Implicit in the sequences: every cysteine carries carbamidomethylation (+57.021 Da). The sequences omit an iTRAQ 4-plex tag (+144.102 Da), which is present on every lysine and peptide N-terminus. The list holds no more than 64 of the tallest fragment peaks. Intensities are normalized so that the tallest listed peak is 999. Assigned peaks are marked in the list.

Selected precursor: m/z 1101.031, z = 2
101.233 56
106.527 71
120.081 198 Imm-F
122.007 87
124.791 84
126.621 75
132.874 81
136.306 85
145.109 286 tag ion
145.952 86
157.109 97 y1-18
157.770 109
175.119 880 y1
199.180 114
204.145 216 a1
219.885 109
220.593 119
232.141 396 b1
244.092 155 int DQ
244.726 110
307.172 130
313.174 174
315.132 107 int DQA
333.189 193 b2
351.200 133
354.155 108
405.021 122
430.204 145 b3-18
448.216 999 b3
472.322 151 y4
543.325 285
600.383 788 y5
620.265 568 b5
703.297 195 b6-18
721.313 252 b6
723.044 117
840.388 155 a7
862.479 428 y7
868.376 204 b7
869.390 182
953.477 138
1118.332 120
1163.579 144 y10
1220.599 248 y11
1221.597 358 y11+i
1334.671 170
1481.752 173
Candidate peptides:
  STN[+0.9840]GDTFLGGEDFDQALLR (very high, 99%)
Mods: deamidation on N3 | Calculated mass: 2200.0406 Da | Explained intensity: 70% | Protein match: Stress-70 protein, mitochondrial (Hspa9, P38647) | Protein's organism: Mus musculus | Measured neutral mass: 2200.047 Da | Order taken from the database: G4-D5, G10-D12, F13-D14, A16-L18

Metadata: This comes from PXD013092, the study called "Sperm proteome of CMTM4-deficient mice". Species sampled: Mus musculus. Recorded for this sample: material: sperm; itraq mix: Cmtm4 knockout and wild type. The sample was digested using trypsin. Analysis was carried out on Q Exactive.